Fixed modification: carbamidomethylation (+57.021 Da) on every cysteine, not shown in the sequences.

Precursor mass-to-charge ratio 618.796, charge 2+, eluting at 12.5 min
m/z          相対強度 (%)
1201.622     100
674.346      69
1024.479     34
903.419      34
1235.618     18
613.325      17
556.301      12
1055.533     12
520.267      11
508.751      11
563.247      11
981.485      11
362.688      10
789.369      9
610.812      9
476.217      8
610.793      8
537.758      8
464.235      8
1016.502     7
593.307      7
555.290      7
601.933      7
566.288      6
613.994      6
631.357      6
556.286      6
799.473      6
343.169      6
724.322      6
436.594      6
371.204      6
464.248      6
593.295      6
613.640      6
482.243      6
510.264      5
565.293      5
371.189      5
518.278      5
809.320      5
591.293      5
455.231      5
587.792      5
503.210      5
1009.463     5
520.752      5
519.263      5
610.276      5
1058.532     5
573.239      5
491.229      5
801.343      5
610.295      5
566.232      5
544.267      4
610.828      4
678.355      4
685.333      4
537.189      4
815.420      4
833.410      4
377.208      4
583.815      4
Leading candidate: GYLNDPEATTR [almost certain, 99%]
Mods: none
Calculated mass: 1235.5782 Da
Explained intensity: 23%
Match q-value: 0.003
Precursor neutral mass: 1235.577 Da
Order not fixed by the main ion series: G1-Y2, P6-A8, T9-R11
Peak identities: 377.208 -> y_3 | 508.751 -> y_9^2 | 563.247 -> b_5 | 610.276 -> precursor-17^2 | 674.346 -> y_6 | 789.369 -> y_7 | 903.419 -> y_8 | 1016.502 -> y_9

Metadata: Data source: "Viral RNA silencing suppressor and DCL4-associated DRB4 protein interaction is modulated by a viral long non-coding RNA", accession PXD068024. Material from Nicotiana benthamiana was analysed. Sample conditions: material: leaf; treatment: TurboID-EYFP-p14 (bait); extract: streptavidin enrichment of biotinylated proteins; dose: 200 µM biotin; time: 40 h post-infiltration plus 6 h biotin; method: timsTOF Pro 2, DDA. Digestion of the proteins employed trypsin.